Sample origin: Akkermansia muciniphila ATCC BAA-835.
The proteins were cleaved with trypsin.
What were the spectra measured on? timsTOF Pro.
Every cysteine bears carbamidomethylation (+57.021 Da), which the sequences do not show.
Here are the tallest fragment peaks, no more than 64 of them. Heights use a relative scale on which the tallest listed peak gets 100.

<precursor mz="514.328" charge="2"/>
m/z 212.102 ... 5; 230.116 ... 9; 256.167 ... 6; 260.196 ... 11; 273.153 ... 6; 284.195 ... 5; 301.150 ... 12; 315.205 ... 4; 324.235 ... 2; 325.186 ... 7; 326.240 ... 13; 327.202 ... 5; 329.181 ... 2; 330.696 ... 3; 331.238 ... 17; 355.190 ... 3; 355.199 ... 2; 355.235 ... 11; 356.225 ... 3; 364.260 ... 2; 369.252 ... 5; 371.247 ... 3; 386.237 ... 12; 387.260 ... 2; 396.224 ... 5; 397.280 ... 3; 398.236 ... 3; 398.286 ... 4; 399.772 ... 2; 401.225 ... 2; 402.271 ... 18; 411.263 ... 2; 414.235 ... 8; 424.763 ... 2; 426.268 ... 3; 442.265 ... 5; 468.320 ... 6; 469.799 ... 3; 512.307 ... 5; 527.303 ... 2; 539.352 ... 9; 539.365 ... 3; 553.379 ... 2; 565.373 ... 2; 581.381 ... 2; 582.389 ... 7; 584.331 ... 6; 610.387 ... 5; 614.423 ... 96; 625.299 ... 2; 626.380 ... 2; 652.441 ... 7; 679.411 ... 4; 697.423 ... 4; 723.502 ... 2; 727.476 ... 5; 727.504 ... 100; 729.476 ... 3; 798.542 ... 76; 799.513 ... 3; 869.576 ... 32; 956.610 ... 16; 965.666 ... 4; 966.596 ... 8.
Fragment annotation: 212.10 b3-H2O, 230.12 b3, 256.17 internal AAL, 260.20 y2, 273.15 a4, 284.20 internal ALV, 301.15 b4, 326.24 internal LVL, 331.24 y3, 355.24 internal AALV, 364.26 y7 2+, 369.25 internal LAAL, 386.24 a5, 396.22 b5-H2O, 397.28 internal ALVL, 399.77 y8 2+, 402.27 y4, 414.24 b5, 469.80 y10-H2O 2+, 614.42 y6, 626.38 b7, 679.41 b8-H2O, 697.42 b8, 727.50 y7, 798.54 y8, 869.58 y9, 956.61 y10
Proposed peptide: ASAALVLAALK
Confidence in the match: 99%
Mods: none | Theoretical neutral mass: 1026.6437 Da | Bond coverage: 8 of 10 | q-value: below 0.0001 | Source protein: UDP-N-acetylglucosamine 1-carboxyvinyltransferase (murA, B2UNJ3) | Protein positions: 376-386 | Taxon: Akkermansia muciniphila | Residues whose order the peaks leave open: V6-L7, L10-K11